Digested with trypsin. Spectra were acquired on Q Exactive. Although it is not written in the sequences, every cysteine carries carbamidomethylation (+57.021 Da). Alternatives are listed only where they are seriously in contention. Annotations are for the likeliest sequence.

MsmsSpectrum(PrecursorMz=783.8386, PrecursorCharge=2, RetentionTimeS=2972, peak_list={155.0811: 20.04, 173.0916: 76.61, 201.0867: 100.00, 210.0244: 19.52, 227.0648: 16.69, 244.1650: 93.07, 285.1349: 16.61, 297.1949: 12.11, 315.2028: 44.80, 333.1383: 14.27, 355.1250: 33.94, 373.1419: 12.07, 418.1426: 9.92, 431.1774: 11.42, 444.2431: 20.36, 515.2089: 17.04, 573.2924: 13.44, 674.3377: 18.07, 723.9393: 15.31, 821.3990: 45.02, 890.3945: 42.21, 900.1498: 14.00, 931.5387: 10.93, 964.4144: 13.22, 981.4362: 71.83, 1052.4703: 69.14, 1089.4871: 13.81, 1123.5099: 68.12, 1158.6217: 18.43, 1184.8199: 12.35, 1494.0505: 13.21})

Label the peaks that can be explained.
y2: 244.17
y3: 315.20
y4: 444.24
y5: 573.29
y6: 674.34
y7: 821.40
y8: 981.44
y9: 1052.47
y10: 1123.51
b2: 201.09
b5: 515.21
y8-NH3: 964.41
a2: 173.09
int. TEEA: 431.18

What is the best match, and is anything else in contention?
AEDQAACFTEEAPK
Posterior probability: 99%
Other candidates: none

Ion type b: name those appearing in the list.
b2 and b5.

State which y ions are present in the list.
y2, y3, y4, y5, y6, y7, y8, y9 and y10.

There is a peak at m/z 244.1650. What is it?
m/z 244.1650: y2, the last 2 residues (PK), charge 1+.